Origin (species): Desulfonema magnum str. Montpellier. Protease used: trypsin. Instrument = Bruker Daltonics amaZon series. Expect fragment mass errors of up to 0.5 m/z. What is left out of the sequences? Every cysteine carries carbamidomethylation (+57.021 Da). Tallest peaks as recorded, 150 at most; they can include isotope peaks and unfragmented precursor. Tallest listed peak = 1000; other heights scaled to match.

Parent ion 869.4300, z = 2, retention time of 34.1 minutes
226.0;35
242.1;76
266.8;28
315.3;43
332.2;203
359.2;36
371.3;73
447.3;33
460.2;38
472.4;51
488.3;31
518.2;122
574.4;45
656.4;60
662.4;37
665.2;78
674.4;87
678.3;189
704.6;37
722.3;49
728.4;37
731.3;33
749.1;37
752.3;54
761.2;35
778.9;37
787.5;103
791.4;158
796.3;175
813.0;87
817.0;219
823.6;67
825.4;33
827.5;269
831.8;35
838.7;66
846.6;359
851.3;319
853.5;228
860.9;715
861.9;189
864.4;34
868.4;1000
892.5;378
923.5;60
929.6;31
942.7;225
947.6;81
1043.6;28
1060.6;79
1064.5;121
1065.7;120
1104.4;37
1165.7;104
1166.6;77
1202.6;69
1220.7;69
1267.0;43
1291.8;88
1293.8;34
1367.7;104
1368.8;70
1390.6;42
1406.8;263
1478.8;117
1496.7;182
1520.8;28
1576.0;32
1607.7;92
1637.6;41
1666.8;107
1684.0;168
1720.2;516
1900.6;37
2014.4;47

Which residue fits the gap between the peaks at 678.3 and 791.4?
The spacing comes out at 113.1. That corresponds to leucine or isoleucine (L/I), residue mass 113.1.

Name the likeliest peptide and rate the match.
{"LKETTTGDTLCADNAK": "confident"}

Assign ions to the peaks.
860.9	prec-H2O(2+)
892.5	y_8
846.6	b_8
1406.8	b_13
332.2	y_3
678.3	y_6
1496.7	y_14
791.4	y_7
518.2	y_5
1064.5	y_10
1478.8	y_14-H2O
1165.7	y_11
1367.7	y_13
1607.7	y_15-NH3
1291.8	b_12
813.0	y_15(2+)
674.4	b_6
947.6	b_9
1060.6	b_10
1166.6	y_11 13C
242.1	b_2
371.3	b_3
1368.8	y_13 13C
1202.6	b_11-H2O
1220.7	b_11
656.4	b_6-H2O
472.4	b_4
574.4	y_11-H2O(2+)
315.3	y_3-NH3
749.1	y_14(2+)
731.3	b_7
447.3	y_4
929.6	b_9-H2O
1043.6	b_10-NH3
1520.8	b_14

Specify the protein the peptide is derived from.
Elongation factor G (fusA2, A0A975GQC8), residues 376 to 391.

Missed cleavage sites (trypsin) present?
Missed cleavages: 1; C-terminal to K2.

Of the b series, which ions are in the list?
b2, b3, b4, b6, b7, b8, b9, b10, b11, b12, b13 and b14.